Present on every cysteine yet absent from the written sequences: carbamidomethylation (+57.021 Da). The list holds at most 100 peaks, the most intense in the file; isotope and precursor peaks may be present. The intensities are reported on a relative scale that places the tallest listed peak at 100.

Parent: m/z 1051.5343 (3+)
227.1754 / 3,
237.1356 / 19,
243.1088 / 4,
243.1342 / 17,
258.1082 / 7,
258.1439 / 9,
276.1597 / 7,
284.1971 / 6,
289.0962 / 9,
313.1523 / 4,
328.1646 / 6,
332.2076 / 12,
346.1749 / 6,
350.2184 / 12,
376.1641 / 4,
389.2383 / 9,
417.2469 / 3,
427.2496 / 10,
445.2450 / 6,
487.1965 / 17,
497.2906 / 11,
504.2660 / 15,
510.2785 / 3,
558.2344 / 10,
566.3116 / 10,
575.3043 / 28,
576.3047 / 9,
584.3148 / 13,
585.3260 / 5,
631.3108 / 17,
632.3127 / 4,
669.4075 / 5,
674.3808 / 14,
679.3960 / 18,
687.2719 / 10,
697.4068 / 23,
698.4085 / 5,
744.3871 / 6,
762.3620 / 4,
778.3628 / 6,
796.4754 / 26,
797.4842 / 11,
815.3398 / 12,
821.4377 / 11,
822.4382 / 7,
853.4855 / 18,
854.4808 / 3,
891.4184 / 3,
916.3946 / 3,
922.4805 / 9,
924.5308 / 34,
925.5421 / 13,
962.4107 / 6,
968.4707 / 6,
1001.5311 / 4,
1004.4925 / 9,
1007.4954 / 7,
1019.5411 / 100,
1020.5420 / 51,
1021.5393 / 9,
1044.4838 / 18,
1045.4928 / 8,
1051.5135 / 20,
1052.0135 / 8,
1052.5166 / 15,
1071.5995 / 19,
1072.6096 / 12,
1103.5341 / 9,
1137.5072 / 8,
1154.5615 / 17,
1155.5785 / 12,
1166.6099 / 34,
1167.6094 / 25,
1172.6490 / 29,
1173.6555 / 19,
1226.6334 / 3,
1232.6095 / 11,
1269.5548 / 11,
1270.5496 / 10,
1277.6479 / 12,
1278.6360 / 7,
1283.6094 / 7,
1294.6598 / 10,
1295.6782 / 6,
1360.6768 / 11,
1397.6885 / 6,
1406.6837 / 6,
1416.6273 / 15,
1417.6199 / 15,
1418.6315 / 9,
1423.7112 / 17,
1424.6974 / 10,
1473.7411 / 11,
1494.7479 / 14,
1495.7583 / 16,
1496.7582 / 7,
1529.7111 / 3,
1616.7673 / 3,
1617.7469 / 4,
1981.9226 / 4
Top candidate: HVIFSIVGAFTPTCQAEQFPTFVADIEK (prob. 0.99)
Modifications: only the fixed ones
Cleavages seen: 22 of 27
Source protein: Peroxiredoxin-5 (DPMN_086553, A0A9D4KR41)
Residues: 65-92
Taxon: Dreissena polymorpha
Observed mass: 3151.581 Da
Interpreted peaks: 1019.5411 -> y9 | 1020.5420 -> y9 isotope | 1166.6099 -> y10 | 924.5308 -> b9 | 1172.6490 -> b11 | 575.3043 -> y5 | 796.4754 -> b7 | 1167.6094 -> y10 isotope | 697.4068 -> b6 | 1173.6555 -> b11 isotope | 1071.5995 -> b10 | 237.1356 -> b2 | 853.4855 -> b8 | 679.3960 -> b6-H2O | 1423.7112 -> y12 | 487.1965 -> int PTCQ | 631.3108 -> int PTFVAD | 1495.7583 -> y13 isotope | 504.2660 -> y4 | 674.3808 -> y6 | 1494.7479 -> y13 | 925.5421 -> b9 isotope | 584.3148 -> b5 | 1277.6479 -> y11-NH3 | 350.2184 -> b3 | 1072.6096 -> b10 isotope | 332.2076 -> b3-H2O | 821.4377 -> y7 | 797.4842 -> b7 isotope | 497.2906 -> b4 | 427.2496 -> b8++ | 566.3116 -> b5-H2O | 558.2344 -> int PTCQA | 1294.6598 -> y11 | 389.2383 -> y3 | 1021.5393 -> y9 2nd isotope | 576.3047 -> y5 isotope | 922.4805 -> y8 | 258.1439 -> y2-H2O | 289.0962 -> int CQ | 276.1597 -> y2 | 1496.7582 -> y13 2nd isotope | 258.1082 -> int EQ | 822.4382 -> y7 isotope | 346.1749 -> int FTP | 1406.6837 -> y12-NH3 | 328.1646 -> int FTP-H2O | 445.2450 -> int PTFV | 669.4075 -> a6 | 698.4085 -> b6 isotope | 1001.5311 -> y9-H2O | 632.3127 -> int PTFVAD isotope | 510.2785 -> y9++
Likely also present: IEIESLFDGEDFSETLTR (2+), giving 243.1342 -> b2 | 968.4707 -> y8 | 1004.4925 -> b9 | 1269.5548 -> y11 | 1416.6273 -> y12 | 1529.7111 -> y13

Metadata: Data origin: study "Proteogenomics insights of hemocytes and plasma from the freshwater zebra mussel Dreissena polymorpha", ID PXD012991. The origin of the sample is Dreissena polymorpha. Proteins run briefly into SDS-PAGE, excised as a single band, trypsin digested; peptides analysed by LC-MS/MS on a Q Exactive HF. Proteins were proteolysed with trypsin.